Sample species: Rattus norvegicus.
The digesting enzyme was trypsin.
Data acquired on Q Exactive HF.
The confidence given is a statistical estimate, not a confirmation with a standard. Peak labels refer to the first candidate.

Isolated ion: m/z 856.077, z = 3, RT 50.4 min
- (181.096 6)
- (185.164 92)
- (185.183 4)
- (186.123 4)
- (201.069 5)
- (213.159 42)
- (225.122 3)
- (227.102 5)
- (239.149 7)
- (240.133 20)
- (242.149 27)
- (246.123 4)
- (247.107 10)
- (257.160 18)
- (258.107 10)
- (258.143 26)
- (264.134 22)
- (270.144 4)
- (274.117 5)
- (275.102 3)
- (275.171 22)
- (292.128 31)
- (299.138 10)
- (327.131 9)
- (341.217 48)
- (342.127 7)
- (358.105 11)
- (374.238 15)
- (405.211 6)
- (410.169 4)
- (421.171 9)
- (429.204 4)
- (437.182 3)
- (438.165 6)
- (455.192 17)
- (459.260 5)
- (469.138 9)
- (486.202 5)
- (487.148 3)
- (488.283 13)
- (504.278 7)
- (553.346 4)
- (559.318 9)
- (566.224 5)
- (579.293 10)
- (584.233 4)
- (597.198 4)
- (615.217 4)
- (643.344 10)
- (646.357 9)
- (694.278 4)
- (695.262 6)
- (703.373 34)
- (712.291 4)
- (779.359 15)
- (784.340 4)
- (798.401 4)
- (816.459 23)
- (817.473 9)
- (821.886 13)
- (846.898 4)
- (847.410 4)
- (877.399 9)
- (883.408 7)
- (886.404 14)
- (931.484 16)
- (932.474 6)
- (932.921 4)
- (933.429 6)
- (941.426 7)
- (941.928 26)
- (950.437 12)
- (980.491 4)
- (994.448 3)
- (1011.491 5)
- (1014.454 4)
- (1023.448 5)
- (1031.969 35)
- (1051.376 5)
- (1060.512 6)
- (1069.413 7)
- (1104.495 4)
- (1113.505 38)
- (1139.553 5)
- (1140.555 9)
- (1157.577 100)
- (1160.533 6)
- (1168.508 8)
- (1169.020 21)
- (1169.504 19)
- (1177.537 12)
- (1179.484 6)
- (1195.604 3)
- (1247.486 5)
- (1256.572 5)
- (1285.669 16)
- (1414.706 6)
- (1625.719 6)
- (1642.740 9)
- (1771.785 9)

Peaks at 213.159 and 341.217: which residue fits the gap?
gap=128.058; residue=glutamine (Q); residue mass=128.059

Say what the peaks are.
275.17 y2 +QK
374.24 y3 +V
488.28 y4 +N
559.32 y5 +A
646.36 y6 +S
703.37 y7 +G
816.46 y8 +L
931.48 y9 +D
1060.51 y10 +E
1157.58 y11 +P
579.29 y11²⁺
1285.67 y12 +K
643.34 y12²⁺
1414.71 y13 +E
821.89 y14²⁺ +C[Nethylmaleimide]
886.40 y15²⁺ +E
950.44 y16²⁺ +Q
1031.97 y17²⁺ +Y
1113.51 y18²⁺ +Y
1177.54 y19²⁺ +Q
213.16 b2 +VL
341.22 b3 +Q
504.28 b4 +Y
257.16 y2-H2O
258.14 y2-NH3
1139.55 y11-H2O
1140.56 y11-NH3
1625.72 y14-NH3
877.40 y15-H2O²⁺
941.43 y16-H2O²⁺
941.93 y16-NH3²⁺
1023.45 y17-NH3²⁺
1104.50 y18-H2O²⁺
1168.51 y19-H2O²⁺
1169.02 y19-NH3²⁺
185.16 a2
227.10 PE internal
242.15 LQ internal
258.11 QE internal
264.13 QY-CO internal
292.13 QY internal
299.14 YY-CO internal
327.13 YY internal
342.13 PED internal
358.11 EC[Nethylmaleimide] internal
405.21 LQY internal
421.17 YQE internal
455.19 QYY internal
469.14 EC[Nethylmaleimide]E-H2O internal
486.20 C[Nethylmaleimide]EK internal
487.15 EC[Nethylmaleimide]E internal
584.23 YYQE internal

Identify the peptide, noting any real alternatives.
1) VLQYYQEC[Nethylmaleimide]EKPEDLGSANVQK (0.99)